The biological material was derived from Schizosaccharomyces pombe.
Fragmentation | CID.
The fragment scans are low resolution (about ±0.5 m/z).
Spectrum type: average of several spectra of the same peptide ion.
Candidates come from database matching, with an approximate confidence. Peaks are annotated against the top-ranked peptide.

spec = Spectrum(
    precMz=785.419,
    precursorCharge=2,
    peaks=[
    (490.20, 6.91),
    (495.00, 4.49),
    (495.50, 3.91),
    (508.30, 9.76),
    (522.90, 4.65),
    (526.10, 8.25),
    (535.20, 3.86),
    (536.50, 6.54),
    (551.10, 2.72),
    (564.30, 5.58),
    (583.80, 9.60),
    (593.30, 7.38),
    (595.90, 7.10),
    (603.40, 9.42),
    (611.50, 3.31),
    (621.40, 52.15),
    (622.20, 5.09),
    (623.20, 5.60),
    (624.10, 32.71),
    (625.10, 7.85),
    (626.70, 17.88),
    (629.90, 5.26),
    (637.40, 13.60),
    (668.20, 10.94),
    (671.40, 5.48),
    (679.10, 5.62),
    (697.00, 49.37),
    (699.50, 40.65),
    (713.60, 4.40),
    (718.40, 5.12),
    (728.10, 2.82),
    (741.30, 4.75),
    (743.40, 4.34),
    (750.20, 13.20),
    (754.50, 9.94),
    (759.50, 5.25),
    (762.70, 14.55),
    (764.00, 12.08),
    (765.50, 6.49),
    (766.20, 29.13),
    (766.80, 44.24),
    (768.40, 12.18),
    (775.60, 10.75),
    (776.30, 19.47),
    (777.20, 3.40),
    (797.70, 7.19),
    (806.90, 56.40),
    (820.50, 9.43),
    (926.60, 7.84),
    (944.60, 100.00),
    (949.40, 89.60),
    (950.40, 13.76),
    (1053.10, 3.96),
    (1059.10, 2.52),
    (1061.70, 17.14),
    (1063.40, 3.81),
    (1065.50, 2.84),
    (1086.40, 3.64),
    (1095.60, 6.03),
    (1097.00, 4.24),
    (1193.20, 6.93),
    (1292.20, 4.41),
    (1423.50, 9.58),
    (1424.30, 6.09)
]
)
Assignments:
ion	m/z
y4	508.30
y5	621.40
y6	750.20
y8	944.60
y12²⁺	699.50
b6	626.70
b8	820.50
b9	949.40
y4-H2O	490.20
y5-H2O	603.40
y8-H2O	926.60
parent-H2O²⁺	776.30
b9 M+1	950.40
Proposed sequence: TALQLVHGEIETMK - 99%
Molecular formula: C68H116N18O22S
Intensity explained: 43%
Backbone bonds with an ion: 5 of 13
Organism: Schizosaccharomyces pombe
Stretches of unproven order: T1-A2, L3-V6, H7-G8, E11-K14